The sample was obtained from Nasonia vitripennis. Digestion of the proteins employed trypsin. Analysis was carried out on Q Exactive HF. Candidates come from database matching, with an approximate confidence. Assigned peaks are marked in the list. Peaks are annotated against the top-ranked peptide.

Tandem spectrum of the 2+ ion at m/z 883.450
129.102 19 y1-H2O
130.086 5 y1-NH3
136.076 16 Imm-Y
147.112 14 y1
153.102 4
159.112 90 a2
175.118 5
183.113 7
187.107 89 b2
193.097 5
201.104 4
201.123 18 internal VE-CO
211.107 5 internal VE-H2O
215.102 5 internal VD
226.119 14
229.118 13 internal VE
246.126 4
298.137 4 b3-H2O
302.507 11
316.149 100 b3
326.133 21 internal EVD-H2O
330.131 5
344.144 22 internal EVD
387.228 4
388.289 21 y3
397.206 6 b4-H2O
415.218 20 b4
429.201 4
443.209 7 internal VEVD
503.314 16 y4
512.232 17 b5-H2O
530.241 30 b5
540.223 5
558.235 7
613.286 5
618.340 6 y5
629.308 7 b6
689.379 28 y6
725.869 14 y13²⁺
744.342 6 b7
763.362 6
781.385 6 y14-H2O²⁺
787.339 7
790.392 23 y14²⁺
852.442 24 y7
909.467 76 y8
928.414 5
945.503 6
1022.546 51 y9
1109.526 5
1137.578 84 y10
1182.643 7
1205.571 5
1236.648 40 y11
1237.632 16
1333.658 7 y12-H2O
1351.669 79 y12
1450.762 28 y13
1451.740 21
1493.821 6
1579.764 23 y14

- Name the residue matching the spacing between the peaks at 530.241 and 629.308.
  Observed difference: 99.067. Matching residue: valine (V). Residue mass: 99.068.

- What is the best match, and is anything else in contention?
  SVEVDVDLGYADDKLK
How sure: 0.99

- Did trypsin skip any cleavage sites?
  1 missed: after K14.

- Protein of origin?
  Apolipophorins (100120378, A0A7M7G5E8), residues 1166 to 1181.

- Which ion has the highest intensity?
  m/z 316.149 = b3; the first 3 residues (SVE), charge 1+.